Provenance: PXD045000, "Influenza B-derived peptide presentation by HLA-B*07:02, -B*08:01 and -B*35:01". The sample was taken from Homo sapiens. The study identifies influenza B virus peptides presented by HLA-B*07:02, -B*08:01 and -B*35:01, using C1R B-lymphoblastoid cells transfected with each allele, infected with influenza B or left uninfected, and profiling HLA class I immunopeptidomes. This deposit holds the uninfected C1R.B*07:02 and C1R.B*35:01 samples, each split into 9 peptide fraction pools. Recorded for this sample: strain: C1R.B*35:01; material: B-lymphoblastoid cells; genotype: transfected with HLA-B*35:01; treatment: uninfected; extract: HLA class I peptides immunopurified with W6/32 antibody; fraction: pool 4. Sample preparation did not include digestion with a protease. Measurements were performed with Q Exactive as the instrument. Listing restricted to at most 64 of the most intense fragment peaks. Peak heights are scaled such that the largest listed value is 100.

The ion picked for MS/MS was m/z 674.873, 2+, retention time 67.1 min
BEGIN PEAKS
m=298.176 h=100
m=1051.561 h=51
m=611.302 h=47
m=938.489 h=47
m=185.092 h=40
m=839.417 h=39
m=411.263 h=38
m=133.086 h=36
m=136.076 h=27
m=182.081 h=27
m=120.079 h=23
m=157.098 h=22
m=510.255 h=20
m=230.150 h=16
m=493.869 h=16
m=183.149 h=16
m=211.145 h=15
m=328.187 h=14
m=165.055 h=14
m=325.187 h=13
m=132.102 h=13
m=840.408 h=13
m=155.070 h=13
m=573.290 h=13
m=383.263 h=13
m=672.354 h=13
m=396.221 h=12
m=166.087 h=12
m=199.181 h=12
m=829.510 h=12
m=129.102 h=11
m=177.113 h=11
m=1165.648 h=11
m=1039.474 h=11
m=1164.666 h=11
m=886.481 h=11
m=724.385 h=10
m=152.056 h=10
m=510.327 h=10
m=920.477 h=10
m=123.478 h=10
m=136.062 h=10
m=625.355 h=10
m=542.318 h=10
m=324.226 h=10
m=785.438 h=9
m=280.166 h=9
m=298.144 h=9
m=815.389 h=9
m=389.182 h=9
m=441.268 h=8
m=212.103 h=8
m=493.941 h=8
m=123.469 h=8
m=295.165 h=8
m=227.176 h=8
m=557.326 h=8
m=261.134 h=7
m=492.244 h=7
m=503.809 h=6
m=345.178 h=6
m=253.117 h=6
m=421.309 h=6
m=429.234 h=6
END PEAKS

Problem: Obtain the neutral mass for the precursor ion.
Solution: 1347.731 Da, the result of (m/z minus 1.00728) times 2.

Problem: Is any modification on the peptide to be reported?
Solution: Nope.

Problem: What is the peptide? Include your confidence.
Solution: SPIIVDITKDTF
Match probability: 99%

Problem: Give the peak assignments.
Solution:
298.18	b(3)
1051.56	y(9)
611.30	y(5)
938.49	y(8)
185.09	b(2)
839.42	y(7)
411.26	b(4)
120.08	F immonium
157.10	a(2)
510.26	y(4)
230.15	int TK
183.15	int PI-CO
211.15	int PI
328.19	int IVD
383.26	a(4)
166.09	y(1)
199.18	int II-CO
1165.65	b(11)-H2O
1164.67	y(10)
724.39	y(6)
510.33	b(5)
920.48	y(8)-H2O
625.36	b(6)
324.23	int PII
280.17	b(3)-H2O
441.27	int IIVD
227.18	int II
492.24	y(4)-H2O
345.18	int TKD
429.23	int VDIT

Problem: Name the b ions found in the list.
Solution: b2, b3, b4, b5 and b6.

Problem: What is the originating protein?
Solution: Lysosomal acid glucosylceramidase (GBA1, P04062), residues 439 to 450.